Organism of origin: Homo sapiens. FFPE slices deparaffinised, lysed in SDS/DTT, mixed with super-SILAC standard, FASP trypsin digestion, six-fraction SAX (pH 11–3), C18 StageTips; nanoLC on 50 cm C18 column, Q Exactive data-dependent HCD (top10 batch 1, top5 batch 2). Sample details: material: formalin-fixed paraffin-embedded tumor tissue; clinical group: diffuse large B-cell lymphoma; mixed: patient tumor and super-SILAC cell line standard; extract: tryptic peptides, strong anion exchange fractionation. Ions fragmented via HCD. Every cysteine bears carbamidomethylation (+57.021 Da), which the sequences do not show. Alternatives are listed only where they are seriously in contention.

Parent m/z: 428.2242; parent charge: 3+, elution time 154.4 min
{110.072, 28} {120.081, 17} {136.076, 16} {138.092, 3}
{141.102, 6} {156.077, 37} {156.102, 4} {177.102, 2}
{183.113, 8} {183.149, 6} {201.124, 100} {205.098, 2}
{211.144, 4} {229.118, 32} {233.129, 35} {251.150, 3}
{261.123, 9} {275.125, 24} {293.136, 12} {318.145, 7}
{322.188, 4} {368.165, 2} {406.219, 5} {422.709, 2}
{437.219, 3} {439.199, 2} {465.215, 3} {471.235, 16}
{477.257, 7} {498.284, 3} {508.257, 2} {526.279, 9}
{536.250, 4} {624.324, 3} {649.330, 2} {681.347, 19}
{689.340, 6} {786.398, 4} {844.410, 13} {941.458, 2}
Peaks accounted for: [(156.077, "y1+"), (293.136, "y2+"), (406.219, "y3+"), (477.257, "y4+"), (624.324, "y5+"), (681.347, "y6+"), (844.410, "y7+"), (422.709, "y7++"), (941.458, "y8+"), (471.235, "y8++"), (229.118, "b2+"), (275.125, "y2-H2O+"), (201.124, "a2+"), (177.102, "internal GF-CO"), (183.149, "internal LP-CO"), (205.098, "internal GF"), (211.144, "internal LP"), (233.129, "internal PY-CO"), (251.150, "internal IH"), (261.123, "internal PY"), (318.145, "internal PYG"), (322.188, "internal AIH"), (439.199, "internal YGFA"), (465.215, "internal PYGF"), (536.250, "internal PYGFA"), (649.330, "internal PYGFAI"), (110.072, "immonium H"), (120.081, "immonium F"), (136.076, "immonium Y")]
Leading candidate: DLLPYGFAIHH
Probability correct: 99%
Modifications: none
Elemental formula: C62H87N15O15
Calculated monoisotopic mass: 1281.6506 Da
Mass error: +0.1 ppm
Bond coverage: 9 of 10
Order not shown by the fragments: D1-L2